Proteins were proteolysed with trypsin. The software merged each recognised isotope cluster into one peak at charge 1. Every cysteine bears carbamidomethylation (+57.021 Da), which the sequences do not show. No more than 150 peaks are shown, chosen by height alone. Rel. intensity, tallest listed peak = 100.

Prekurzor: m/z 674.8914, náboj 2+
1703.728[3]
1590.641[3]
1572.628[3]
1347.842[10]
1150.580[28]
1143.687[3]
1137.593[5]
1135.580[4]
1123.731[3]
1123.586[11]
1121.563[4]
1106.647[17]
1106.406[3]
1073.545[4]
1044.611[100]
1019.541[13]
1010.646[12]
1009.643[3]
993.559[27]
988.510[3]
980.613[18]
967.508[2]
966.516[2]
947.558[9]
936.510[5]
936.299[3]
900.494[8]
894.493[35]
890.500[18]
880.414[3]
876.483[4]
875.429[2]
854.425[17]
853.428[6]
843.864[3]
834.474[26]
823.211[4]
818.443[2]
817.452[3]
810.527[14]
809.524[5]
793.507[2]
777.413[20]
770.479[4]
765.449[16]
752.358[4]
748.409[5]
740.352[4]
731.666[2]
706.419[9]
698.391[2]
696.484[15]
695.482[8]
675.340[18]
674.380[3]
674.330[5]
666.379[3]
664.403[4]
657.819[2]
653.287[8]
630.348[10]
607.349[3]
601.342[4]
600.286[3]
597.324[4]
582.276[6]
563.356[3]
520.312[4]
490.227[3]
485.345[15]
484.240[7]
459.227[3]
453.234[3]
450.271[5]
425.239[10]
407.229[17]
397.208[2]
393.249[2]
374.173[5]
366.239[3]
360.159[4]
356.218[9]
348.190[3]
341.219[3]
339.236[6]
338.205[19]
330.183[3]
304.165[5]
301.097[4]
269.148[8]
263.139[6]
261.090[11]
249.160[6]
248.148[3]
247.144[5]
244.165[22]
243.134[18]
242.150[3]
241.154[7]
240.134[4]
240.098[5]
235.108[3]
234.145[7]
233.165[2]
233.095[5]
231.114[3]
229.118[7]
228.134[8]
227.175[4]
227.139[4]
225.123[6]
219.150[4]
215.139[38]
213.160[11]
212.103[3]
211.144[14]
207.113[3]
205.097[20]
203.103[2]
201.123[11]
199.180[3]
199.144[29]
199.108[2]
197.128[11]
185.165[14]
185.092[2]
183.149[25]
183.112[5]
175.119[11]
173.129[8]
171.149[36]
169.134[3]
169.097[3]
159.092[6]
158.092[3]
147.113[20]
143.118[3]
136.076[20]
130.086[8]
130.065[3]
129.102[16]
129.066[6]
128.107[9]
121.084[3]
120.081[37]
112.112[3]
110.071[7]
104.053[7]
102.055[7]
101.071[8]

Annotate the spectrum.
147.11 = y1+ +K | 393.25 = y3+ +FV | 450.27 = y4+ +G | 563.36 = y5+ +L | 664.40 = y6+ +T | 765.45 = y7+ +T | 894.49 = y8+ +E | 993.56 = y9+ +V | 1106.65 = y10+ +L | 243.13 = b2+ +EI | 356.22 = b3+ +L | 129.10 = y1-H2O+ | 130.09 = y1-NH3+ | 876.48 = y8-H2O+ | 225.12 = b2-H2O+ | 338.21 = b3-H2O+ | 102.06 = a1+ | 215.14 = a2+ | 666.38 = p-NH3++ | 304.17 = int. GFV | 120.08 = immonium F | 121.08 = immonium F isotope

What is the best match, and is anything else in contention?
1. EILVETTLGFVK, high, 99%

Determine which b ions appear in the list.
b2 and b3.